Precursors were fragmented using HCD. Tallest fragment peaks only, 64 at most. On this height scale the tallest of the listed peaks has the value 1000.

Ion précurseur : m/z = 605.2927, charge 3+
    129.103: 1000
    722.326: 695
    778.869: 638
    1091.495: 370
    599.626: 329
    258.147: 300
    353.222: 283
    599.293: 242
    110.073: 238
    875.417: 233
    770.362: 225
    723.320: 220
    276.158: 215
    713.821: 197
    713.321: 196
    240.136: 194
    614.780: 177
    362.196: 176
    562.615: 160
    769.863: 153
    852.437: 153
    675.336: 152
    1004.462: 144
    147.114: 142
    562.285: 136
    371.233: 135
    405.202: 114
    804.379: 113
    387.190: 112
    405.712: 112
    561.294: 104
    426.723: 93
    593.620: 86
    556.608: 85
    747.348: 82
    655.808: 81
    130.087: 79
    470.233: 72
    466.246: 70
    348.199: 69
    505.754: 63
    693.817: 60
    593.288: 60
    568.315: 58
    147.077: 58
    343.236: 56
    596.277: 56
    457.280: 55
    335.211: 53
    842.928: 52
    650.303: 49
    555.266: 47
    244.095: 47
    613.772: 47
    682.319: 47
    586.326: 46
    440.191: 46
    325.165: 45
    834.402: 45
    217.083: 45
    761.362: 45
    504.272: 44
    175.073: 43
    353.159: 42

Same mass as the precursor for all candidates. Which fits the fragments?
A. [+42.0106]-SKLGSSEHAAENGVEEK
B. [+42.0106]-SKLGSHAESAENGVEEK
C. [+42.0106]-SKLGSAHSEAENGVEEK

Best fit: C
Matched b and y ions: 18 for A, 21 for B and 24 for C.

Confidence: very strong, 99%
Identified fragments: 147.114: y1; 276.158: y2; 405.202: y3; 504.272: y4; 561.294: y5; 675.336: y6; 804.379: y7; 875.417: y8; 1004.462: y9; 1091.495: y10; 614.780: y11^2; 650.303: y12^2; 693.817: y13^2; 722.326: y14^2; 778.869: y15^2; 562.285: y16^3; 258.147: b2; 371.233: b3; 586.326: b6; 362.196: b7^2; 405.712: b8^2; 470.233: b9^2; 505.754: b10^2; 655.808: b13^2; 769.863: b15^2; 129.103: y1-18; 130.087: y1-17; 387.190: y3-18; 713.321: y14-18^2; 770.362: y15-17^2; 834.402: y16-17^2; 240.136: b2-18; 353.222: b3-18; 568.315: b6-18; 343.236: a3; 599.293: p-18^3; 599.626: p-17^3; 217.083: internal SE; 244.095: internal EN; 353.159: internal GSAH; 110.073: Imm-H; 562.615: y16^3 13C; 713.821: y14-18^2 13C